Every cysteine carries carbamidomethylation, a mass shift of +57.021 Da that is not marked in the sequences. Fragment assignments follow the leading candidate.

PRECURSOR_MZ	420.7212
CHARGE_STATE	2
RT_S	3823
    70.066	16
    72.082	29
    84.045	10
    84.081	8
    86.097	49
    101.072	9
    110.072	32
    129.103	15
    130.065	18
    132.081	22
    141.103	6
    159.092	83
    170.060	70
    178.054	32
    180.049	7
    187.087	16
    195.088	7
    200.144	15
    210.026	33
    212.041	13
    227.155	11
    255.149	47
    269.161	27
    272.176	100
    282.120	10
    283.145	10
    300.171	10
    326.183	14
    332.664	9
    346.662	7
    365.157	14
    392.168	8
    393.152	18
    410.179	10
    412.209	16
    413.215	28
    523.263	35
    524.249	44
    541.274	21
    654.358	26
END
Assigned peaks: 269.161 (y2 +HI), 326.183 (y3 +G), 413.215 (y4 +S), 541.274 (y5 +Q), 654.358 (y6 +I), 300.171 (b2 +WI), 523.263 (y5-H2O), 524.249 (y5-NH3), 346.662 (b6-NH3++), 272.176 (a2), 412.209 (parent-NH3++), 195.088 (int(GH)), 282.120 (int(SGH)), 410.179 (int(QSGH)), 84.045 (immonium Q-NH3), 86.097 (immonium L/I), 101.072 (immonium Q), 110.072 (immonium H), 159.092 (immonium W)
Top hit: WIQSGHI
P(correct): 0.99
Other contenders: none
Intensity explained: 56%
Bond coverage: 5 of 6
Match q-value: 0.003
From protein: Filaggrin (FLG, P20930)
Protein positions: 227-233
Residues whose order the peaks leave open: H6-I7

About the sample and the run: Sample: Homo sapiens. Conditions of this sample: material: reconstructed human epidermis. Digestion: trypsin. The instrument in this experiment was Q Exactive HF.